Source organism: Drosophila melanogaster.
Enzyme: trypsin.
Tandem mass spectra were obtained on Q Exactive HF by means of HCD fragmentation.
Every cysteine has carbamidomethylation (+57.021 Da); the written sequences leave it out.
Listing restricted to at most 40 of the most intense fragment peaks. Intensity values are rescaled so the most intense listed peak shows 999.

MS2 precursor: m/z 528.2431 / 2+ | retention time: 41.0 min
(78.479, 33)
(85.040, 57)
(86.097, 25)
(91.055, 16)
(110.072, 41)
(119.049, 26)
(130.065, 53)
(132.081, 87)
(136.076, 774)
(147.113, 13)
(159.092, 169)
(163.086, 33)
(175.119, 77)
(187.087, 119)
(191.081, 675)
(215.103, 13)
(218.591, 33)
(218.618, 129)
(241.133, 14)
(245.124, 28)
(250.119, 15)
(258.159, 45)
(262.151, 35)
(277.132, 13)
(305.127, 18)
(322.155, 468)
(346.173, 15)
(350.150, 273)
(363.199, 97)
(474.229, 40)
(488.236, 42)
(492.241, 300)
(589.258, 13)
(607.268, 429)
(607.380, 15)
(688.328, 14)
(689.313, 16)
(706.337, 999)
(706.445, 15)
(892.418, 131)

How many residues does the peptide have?
8 amino acid residues.

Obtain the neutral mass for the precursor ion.
Subtract 1.00728 from the m/z and multiply the result by 2: 1054.472 Da.

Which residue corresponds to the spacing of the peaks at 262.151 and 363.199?
Between the peaks lies a gap of 101.048, matching threonine (T), for which the residue mass is 101.048.

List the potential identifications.
YWVDETSR (0.99)

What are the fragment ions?
y1 (175.119); y2 (262.151); y3 (363.199); y4 (492.241); y5 (607.268); y6 (706.337); y7 (892.418); b2 (350.150); y2-NH3 (245.124); y3-NH3 (346.173); y4-H2O (474.229); y5-H2O (589.258); y6-H2O (688.328); y6-NH3 (689.313); a2 (322.155); internal-VD (215.103); Imm-Y (136.076); Imm-W (159.092)

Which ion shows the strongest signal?
Ion: y6. m/z: 706.337. Corresponds to the last 6 residues (VDETSR), charge 1+.

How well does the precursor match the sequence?
Compared with the calculated m/z (528.2433), the error amounts to -0.3 ppm.

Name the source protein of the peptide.
Nervana 3, isoform E (nrv3, M9PDX8), residues 119 to 126.